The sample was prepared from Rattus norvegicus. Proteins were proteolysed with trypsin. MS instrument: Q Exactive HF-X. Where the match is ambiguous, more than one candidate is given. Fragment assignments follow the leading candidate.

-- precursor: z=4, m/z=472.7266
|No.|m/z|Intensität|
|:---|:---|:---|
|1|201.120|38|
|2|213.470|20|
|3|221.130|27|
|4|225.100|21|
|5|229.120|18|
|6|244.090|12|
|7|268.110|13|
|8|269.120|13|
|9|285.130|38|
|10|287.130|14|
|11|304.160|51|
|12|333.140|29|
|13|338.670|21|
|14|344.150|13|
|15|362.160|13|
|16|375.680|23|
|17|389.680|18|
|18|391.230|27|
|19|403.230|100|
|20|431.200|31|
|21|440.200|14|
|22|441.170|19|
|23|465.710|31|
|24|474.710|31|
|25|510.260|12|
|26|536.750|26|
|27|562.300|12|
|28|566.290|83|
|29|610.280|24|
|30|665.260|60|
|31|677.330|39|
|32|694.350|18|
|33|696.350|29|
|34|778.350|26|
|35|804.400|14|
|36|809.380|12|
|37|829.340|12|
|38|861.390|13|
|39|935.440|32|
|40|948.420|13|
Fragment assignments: 304.16 y2, 403.23 y3, 566.29 y4, 694.35 y5, 809.38 y6, 225.10 b2, 362.16 b3, 665.26 b6, 333.14 b6 2+, 778.35 b7, 389.68 b7 2+, 440.20 b8 2+, 287.13 y2-NH3, 677.33 y5-NH3, 338.67 y5-H2O 2+, 344.15 b3-H2O, 861.39 b8-H2O, 431.20 b8-H2O 2+, 948.42 b9-H2O, 474.71 b9-H2O 2+, 229.12 internal DI, 441.17 internal HSTD
Proposed peptide: SHHSTDITSLDQYVER, 99%
Modified residues: none
Cleavages seen: 10 of 15
Order not shown by the fragments: S1-H2, S4-D6, S9-L10, E15-R16